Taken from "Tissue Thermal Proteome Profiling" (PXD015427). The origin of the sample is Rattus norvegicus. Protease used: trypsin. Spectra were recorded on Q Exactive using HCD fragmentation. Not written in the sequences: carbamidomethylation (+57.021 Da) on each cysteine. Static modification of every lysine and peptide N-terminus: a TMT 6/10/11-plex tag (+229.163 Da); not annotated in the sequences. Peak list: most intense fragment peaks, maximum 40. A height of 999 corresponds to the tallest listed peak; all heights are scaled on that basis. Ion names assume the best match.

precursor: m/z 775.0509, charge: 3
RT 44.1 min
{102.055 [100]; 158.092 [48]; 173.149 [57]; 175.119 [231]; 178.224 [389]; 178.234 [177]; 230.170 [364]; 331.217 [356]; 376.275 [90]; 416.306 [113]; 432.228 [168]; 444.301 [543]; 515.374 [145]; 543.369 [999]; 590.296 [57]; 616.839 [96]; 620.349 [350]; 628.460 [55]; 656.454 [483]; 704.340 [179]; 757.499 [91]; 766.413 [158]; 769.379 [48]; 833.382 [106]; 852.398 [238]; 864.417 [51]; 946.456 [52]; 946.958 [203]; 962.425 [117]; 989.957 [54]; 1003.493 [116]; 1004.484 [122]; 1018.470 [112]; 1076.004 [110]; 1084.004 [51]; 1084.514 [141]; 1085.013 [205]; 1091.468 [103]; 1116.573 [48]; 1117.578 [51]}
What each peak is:
102.06 → imm. E
158.09 → y1-NH3
175.12 → y1
230.17 → whole tag
432.23 → b2
590.30 → b4
616.84 → y10++
620.35 → y5
704.34 → b5
769.38 → parent-NH3+++
833.38 → b6
852.40 → b13++
864.42 → y7
946.46 → y16++
962.43 → b7
989.96 → b15++
1003.49 → y8-NH3
1018.47 → b16++
1091.47 → b8
1116.57 → y9-NH3
1117.58 → y9-NH3 isotope
Candidate: SDGTNEEEVIREDFQGLR, 99%
Modifications: only the fixed ones | Monoisotopic mass: 2322.1291 Da | Precursor mass error: +0.8 ppm | Explained intensity: 37% | Backbone bonds with an ion: 11 of 17 | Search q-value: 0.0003 | Source protein: Gasdermin domain containing 1 (Predicted), isoform CRA_a (Gsdmd, A6HS22) | Measured neutral mass: 2322.131 Da | Residues the ladder does not order: S1-D2, G3-T4, V9-R11, E12-D13, F14-Q15